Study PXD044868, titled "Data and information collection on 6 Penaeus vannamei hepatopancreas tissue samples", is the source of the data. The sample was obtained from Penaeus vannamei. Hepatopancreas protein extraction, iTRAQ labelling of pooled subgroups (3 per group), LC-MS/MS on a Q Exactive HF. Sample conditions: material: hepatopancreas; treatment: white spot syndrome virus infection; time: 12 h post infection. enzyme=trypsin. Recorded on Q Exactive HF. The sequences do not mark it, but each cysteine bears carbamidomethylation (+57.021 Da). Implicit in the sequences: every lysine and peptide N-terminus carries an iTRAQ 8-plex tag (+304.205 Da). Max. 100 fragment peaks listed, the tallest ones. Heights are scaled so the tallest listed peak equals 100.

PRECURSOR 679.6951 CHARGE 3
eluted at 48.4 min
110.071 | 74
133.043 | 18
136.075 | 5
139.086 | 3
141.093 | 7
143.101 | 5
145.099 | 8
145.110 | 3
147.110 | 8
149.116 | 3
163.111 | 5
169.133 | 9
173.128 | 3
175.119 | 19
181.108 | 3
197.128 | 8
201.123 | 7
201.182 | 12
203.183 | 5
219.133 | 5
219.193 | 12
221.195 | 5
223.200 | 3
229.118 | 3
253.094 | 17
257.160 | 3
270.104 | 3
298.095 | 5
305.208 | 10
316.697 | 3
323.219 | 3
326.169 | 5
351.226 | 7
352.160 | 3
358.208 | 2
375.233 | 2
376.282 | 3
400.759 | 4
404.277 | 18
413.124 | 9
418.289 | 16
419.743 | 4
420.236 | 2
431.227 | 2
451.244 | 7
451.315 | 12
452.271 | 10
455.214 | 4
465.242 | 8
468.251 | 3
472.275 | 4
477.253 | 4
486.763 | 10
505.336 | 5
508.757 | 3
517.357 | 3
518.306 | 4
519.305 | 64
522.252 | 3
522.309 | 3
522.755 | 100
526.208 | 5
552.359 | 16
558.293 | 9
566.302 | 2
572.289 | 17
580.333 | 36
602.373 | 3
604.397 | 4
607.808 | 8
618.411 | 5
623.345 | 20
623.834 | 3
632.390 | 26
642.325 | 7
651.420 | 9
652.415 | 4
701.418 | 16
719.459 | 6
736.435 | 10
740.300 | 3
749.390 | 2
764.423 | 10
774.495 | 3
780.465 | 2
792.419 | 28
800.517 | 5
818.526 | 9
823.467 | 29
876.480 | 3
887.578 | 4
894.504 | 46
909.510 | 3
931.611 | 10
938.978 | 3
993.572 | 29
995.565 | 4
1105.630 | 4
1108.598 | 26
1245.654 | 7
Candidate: VDICHDVASITFTVR
How sure: firm, 99%
PTMs: only the fixed ones
Elemental formula: C82[13C]7H145N24[15N]O27S
Backbone bonds with an ion: 13 of 14
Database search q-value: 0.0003
Protein's organism: Penaeus vannamei
Precursor neutral mass: 2036.063 Da
Residues whose order the peaks leave open: T13-V14
Fragment annotation:
110.071 immonium H
133.043 immonium C(cam)
173.128 SI-28 internal
175.119 y1
201.123 SI internal
229.118 DI internal
253.094 HD internal
257.160 y2-17
298.095 CH internal
352.160 HDV internal
358.208 y3-17
375.233 y3
376.282 a1
404.277 b1
413.124 CHD internal
465.242 b5^2
519.305 b2
522.309 y4
522.755 b6^2
526.208 DICH internal
572.289 b7^2
604.397 a3
607.808 b8^2
623.345 y5
632.390 b3
642.325 b9-18^2
736.435 y6
749.390 b11-18^2
764.423 a4
792.419 b4
823.467 y7
876.480 y8-18
894.504 y8
993.572 y9
1108.598 y10
1245.654 y11
Probably mixed in: TVITVLPVEEVTK (3+), giving y1 451.315, b3 618.411, b4 719.459, b5 818.526, y5 909.510, b6 931.611, y7 1105.630